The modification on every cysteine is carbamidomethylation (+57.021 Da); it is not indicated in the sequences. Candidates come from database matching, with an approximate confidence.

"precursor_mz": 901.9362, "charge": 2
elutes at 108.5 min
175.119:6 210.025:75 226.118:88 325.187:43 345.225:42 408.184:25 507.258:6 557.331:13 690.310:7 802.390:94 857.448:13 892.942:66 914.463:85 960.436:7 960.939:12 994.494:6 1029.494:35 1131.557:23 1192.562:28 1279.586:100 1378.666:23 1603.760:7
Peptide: QAPQVSYDGPGTAADGLR 0.99
Chemical formula: C76H119N23O28
Error: -0.9 ppm
Explained intensity: 83%
Bonds covered: 9 of 17
From protein: DUF1329 domain-containing protein (PP_0766, Q88PT2)
Neutral mass: 1801.858 Da
Residues the ladder does not order: Q1-A2, P3-Q4, P10-D15, G16-L17
Peak assignments: 175.119 y1; 226.118 int(PQ); 325.187 int(PQV); 345.225 y3; 408.184 b4-NH3; 507.258 b5-NH3; 690.310 int(PQVSYD); 802.390 y16^2+; 857.448 y9; 892.942 prec-H2O^2+; 914.463 y10; 1029.494 y11; 1192.562 y12; 1279.586 y13; 1378.666 y14; 1603.760 y16

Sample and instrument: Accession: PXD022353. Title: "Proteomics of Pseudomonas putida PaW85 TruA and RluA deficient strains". The sample comes from Pseudomonas putida KT2440. Sample conditions: strain: PaW85 (KT2440 isogenic); material: whole cells; genotype: truA deletion; medium: M9 glucose + casamino acids; time: mid-log phase. Proteolytic enzyme: trypsin. The measurements were made on LTQ Orbitrap XL.